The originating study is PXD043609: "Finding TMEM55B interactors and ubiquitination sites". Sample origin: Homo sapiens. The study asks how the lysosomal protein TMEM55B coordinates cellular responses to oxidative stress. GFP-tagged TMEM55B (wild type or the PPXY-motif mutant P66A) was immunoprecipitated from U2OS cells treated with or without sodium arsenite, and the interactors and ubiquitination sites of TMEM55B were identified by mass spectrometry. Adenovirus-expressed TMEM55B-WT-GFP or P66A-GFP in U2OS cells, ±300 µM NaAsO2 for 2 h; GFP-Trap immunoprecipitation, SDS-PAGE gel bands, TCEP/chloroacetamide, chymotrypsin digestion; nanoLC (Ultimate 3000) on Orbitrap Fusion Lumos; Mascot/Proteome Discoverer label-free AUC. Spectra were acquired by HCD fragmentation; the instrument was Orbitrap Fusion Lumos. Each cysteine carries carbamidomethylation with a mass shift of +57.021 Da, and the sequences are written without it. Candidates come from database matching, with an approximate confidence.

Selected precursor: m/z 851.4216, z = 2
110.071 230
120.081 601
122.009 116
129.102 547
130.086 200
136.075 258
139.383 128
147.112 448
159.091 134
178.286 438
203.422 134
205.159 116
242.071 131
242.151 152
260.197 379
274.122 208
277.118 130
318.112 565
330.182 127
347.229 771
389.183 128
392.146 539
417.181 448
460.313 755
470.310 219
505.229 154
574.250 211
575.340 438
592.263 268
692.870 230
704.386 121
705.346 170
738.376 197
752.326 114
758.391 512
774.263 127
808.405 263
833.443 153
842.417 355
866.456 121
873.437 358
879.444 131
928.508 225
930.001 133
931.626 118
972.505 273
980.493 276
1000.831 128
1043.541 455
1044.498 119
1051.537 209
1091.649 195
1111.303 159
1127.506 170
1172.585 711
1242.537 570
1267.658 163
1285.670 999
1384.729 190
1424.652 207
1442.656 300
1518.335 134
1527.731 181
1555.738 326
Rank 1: ADMVIEAVFEDLSLK + a sodium ion in place of a proton (+21.982 Da) (site open) (very likely)
Organism: Homo sapiens
Matched peaks: imm F at 120.081, y_1-H2O at 129.102, y_1-NH3 at 130.086, y_1 at 147.112, y_2 at 260.197, b_3 at 318.112, y_3 at 347.229, a_4 at 389.183, b_4 at 417.181, y_4 at 460.313, y_5 at 575.340, y_12^2+ at 692.870, y_13^2+ at 758.391, prec-H2O^2+ at 842.417, y_7 at 873.437, y_8 at 972.505, y_9 at 1043.541, b_10 at 1127.506, y_10 at 1172.585, b_11 at 1242.537, y_11-H2O at 1267.658, y_11 at 1285.670, y_12 at 1384.729, b_13-H2O at 1424.652, b_13 at 1442.656, a_14 at 1527.731, b_14 at 1555.738